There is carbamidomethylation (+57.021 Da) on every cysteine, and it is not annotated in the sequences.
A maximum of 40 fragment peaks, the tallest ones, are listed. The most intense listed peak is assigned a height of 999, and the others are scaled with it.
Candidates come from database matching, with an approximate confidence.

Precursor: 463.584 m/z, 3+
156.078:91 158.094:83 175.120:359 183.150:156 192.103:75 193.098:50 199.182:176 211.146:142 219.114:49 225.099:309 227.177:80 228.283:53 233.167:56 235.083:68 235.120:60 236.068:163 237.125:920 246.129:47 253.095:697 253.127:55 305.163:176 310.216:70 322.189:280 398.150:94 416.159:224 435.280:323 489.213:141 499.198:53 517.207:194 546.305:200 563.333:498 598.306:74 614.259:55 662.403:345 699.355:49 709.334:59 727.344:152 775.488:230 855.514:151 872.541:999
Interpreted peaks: 175.120 is y1 +R; 322.189 is y2 +F; 563.333 is y4 +QL; 662.403 is y5 +V; 775.488 is y6 +L; 872.541 is y7 +P; 517.207 is b4; 614.259 is b5 +P; 727.344 is b6 +L; 158.094 is y1-NH3; 305.163 is y2-NH3; 546.305 is y4-NH3; 855.514 is y7-NH3; 499.198 is b4-H2O; 709.334 is b6-H2O; 237.125 is a2; 489.213 is a4; 699.355 is a6; 183.150 is int PL-CO; 211.146 is int PL; 225.099 is int DH-CO; 235.120 is int HP; 253.095 is int DH; 310.216 is int PLV; 416.159 is int YDH
Candidates:
- TYDHPLVQLFR	almost certain
Modifications: none; Chemical formula: C65H97N17O17; Calculated monoisotopic mass: 1387.7248 Da; Explained intensity: 82%; Protein's organism: Bombyx mori; Precursor neutral mass: 1387.730 Da

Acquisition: Organism of origin: Bombyx mori. Experimental condition: material: whole animal; time: egg, freshly laid (white); stage: egg. Protease for the digest: trypsin. Instrument: Orbitrap Exploris 480, HCD.